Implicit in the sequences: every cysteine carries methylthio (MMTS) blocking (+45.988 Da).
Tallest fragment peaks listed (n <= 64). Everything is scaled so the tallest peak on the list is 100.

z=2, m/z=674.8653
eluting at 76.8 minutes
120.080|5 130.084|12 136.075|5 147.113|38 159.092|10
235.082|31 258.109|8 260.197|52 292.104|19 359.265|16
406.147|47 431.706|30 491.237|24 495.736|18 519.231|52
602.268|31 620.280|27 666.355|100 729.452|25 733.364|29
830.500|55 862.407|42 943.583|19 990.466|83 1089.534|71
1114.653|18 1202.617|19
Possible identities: {"HN[Ammonia-loss]GNLTLEQVIK": "likely, 75%", "something unlisted": "long shot, 25%"}
Marked peaks: 130.084 y1-NH3; 147.113 y1; 235.082 b2; 258.109 int EQ; 260.197 y2; 292.104 b3; 359.265 y3; 406.147 b4; 431.706 b8 2+; 491.237 a5; 495.736 b9 2+; 519.231 b5; 602.268 b6-H2O; 620.280 b6; 666.355 precursor-NH3 2+; 729.452 y6; 733.364 b7; 830.500 y7; 862.407 b8; 943.583 y8; 990.466 b9; 1089.534 b10; 1114.653 y10; 1202.617 b11

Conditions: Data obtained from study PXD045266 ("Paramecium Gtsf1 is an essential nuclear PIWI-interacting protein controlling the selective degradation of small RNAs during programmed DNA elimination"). Material from Paramecium triaurelia was analysed. Digested with trypsin. The mass spectrometer was LTQ Orbitrap Elite.